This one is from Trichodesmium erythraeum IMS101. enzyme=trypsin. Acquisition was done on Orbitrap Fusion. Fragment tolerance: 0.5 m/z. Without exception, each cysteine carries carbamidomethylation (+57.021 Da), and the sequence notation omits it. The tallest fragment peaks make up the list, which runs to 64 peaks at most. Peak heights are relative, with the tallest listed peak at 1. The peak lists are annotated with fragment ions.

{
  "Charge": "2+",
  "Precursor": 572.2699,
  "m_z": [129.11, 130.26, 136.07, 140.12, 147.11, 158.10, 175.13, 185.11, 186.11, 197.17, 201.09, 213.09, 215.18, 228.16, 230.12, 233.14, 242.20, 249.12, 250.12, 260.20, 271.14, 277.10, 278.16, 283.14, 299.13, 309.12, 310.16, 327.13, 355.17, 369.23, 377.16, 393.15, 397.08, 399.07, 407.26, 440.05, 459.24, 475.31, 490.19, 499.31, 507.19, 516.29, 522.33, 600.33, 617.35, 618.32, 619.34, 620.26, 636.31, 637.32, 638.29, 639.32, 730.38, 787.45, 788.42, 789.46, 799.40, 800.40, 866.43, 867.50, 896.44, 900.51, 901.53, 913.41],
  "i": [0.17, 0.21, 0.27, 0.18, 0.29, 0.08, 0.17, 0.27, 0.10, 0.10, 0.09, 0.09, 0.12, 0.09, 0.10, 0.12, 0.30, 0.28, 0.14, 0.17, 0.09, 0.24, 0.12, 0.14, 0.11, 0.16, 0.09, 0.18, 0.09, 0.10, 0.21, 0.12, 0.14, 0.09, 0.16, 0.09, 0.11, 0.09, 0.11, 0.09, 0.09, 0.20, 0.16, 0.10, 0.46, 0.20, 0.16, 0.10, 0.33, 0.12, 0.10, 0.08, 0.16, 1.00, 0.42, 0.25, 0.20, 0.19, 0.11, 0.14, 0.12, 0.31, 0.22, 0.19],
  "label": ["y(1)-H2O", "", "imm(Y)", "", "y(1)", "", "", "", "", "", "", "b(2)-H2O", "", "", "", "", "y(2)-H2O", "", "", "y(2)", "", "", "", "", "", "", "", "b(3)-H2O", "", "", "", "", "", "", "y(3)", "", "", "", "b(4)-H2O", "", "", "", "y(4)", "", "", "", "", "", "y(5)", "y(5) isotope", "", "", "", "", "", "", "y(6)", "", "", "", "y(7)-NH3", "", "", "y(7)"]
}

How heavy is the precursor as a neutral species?
Computed: 1142.525 Da. Method: (m/z − 1.00728) × 2.

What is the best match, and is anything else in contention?
1) ETNYNDFLK (99%)

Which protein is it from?
Uncharacterized protein (Tery_0837, Q117S4), residues 34 to 42.

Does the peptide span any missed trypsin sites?
Missed sites: 0.

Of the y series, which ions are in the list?
y1, y2, y3, y4, y5, y6 and y7.

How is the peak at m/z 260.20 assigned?
Peak m/z 260.20 -> y(2): the last 2 residues (LK), charge 1+.